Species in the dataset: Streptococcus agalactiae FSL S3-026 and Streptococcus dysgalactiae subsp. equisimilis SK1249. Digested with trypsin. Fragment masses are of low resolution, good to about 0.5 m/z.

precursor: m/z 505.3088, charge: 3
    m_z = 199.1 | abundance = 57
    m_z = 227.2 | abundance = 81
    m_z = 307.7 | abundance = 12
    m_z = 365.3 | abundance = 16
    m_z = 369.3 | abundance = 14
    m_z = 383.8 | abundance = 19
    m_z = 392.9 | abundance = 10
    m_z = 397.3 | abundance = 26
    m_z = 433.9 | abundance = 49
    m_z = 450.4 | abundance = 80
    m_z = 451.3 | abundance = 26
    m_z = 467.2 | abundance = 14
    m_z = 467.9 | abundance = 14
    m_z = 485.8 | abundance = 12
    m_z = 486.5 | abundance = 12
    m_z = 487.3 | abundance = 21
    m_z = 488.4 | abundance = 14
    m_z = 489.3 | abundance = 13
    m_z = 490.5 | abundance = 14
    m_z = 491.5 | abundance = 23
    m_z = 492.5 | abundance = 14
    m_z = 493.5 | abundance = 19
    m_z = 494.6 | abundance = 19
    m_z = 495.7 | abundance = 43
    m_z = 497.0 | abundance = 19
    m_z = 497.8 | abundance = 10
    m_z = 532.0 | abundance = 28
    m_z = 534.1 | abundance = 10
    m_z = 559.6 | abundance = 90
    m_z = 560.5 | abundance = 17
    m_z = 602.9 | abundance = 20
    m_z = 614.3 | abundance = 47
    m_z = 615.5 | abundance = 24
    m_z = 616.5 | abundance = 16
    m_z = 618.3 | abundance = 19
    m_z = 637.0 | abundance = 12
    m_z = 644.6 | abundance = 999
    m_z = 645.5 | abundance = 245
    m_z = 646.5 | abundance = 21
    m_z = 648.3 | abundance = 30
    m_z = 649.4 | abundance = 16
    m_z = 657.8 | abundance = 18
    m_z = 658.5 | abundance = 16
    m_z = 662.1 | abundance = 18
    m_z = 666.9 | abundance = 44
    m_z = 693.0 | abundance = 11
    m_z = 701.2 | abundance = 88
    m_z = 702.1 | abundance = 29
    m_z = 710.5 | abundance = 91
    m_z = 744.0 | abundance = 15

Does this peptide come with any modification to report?
Modifications to report: none.

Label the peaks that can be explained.
648.3	y6
559.6	y10++
644.6	y12++
701.2	y13++
227.2	b2
397.3	b4
710.5	b7
433.9	b8++
649.4	y6 M+1

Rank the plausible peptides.
ILGLLAERPISFGK [0.99]

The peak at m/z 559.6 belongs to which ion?
Assignment for m/z 559.6: y10++, i.e. the last 10 residues (LAERPISFGK), charge 2+.

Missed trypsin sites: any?
The peptide contains none.

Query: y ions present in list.
y6, y10, y12 and y13.

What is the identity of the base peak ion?
The peak at m/z 644.6 is assigned to y12++, which represents the last 12 residues (GLLAERPISFGK), charge 2+.